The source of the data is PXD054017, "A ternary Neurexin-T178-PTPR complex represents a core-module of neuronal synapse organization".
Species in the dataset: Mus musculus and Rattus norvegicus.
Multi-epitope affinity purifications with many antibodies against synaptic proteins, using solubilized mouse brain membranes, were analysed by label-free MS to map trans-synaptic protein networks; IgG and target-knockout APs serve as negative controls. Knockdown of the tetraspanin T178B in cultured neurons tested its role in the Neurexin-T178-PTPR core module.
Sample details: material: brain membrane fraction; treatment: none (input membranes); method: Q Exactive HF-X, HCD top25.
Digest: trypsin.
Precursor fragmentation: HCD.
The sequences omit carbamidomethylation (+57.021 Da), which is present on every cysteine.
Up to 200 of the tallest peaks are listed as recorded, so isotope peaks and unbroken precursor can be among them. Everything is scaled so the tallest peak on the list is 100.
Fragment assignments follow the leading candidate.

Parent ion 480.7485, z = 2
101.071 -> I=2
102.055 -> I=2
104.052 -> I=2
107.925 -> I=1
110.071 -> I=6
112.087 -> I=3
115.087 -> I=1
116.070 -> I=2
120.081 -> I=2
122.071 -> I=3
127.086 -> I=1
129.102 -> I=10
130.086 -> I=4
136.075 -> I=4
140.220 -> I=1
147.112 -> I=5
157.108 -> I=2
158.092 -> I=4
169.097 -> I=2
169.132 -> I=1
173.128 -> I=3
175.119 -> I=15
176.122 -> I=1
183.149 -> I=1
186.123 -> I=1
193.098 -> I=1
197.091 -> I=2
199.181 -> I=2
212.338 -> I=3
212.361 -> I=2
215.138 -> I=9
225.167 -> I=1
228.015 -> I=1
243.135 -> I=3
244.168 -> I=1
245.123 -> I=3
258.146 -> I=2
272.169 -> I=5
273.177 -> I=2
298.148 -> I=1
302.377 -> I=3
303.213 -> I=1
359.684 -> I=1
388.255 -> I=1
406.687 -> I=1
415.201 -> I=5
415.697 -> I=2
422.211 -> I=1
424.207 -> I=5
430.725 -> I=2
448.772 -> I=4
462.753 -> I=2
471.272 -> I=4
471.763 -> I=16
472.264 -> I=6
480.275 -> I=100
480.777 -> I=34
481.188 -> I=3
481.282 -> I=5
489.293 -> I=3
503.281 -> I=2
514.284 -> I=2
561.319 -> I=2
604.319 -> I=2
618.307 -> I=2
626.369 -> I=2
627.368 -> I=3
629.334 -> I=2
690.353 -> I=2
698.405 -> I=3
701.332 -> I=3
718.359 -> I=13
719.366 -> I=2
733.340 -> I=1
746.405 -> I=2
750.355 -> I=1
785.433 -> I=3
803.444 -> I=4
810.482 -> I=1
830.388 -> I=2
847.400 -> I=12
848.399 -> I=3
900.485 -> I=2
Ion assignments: y(1) +R (175.119), y(2) +K (303.213), y(3) +W (489.293), y(4) +D (604.319), y(5) +N (718.359), y(5)++ (359.684), y(6) +E (847.400), y(6)++ (424.207), b(2) +IE (243.135), y(1)-H2O (157.108), y(1)-NH3 (158.092), y(5)-NH3 (701.332), y(6)-NH3 (830.388), y(6)-H2O++ (415.201), y(6)-NH3++ (415.697), a(2) (215.138), E immonium (102.055), R-NH3 immonium (112.087), y(1) M+1 (176.122), y(5) M+1 (719.366), y(6) M+1 (848.399)
Call: IENDWKR
Match confidence: near certain, 99%
Next best: none close
Modifications: none
Molecular formula: C42H65N13O13